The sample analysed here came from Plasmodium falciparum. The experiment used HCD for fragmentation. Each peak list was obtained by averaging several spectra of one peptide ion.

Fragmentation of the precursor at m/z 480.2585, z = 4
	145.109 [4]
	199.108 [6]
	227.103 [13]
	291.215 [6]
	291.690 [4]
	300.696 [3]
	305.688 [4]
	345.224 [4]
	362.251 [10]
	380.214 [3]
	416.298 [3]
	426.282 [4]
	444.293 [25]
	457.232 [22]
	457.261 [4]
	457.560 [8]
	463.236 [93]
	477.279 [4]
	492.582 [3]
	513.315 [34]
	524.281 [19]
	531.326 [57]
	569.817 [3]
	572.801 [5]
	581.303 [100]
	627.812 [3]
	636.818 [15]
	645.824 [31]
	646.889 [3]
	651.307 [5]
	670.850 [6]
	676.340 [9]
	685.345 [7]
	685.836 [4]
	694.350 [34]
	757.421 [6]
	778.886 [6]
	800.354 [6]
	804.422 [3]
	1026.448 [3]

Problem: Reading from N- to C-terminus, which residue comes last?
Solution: The residue is lysine (K).

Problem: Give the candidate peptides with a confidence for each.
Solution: (+144.10)-ISVSPENSRPETDAK(+144.10), 0.99

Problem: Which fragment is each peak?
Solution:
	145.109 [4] tag ion
	199.108 [6] internal PE-CO
	227.103 [13] internal PE
	291.215 [6] y1
	291.690 [4] ?
	300.696 [3] ?
	305.688 [4] ?
	345.224 [4] b2
	362.251 [10] y2
	380.214 [3] ?
	416.298 [3] a3
	426.282 [4] b3-H2O
	444.293 [25] b3
	457.232 [22] ?
	457.261 [4] ?
	457.560 [8] ?
	463.236 [93] y11 3+
	477.279 [4] y3
	492.582 [3] ?
	513.315 [34] b4-H2O
	524.281 [19] y8 2+
	531.326 [57] b4
	569.817 [3] ?
	572.801 [5] ?
	581.303 [100] y9 2+
	627.812 [3] ?
	636.818 [15] y10-H2O 2+
	645.824 [31] y10 2+
	646.889 [3] ?
	651.307 [5] ?
	670.850 [6] b11 2+
	676.340 [9] ?
	685.345 [7] y11-H2O 2+
	685.836 [4] y11-NH3 2+
	694.350 [34] y11 2+
	757.421 [6] b6
	778.886 [6] b13 2+
	800.354 [6] ?
	804.422 [3] y6
	1026.448 [3] ?

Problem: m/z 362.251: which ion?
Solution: That's y2 at m/z 362.251, in other words the last 2 residues (AK), charge 1+.

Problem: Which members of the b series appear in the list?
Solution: b2, b3, b4, b6, b11 and b13.

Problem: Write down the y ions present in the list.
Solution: y1, y2, y3, y6, y8, y9, y10 and y11.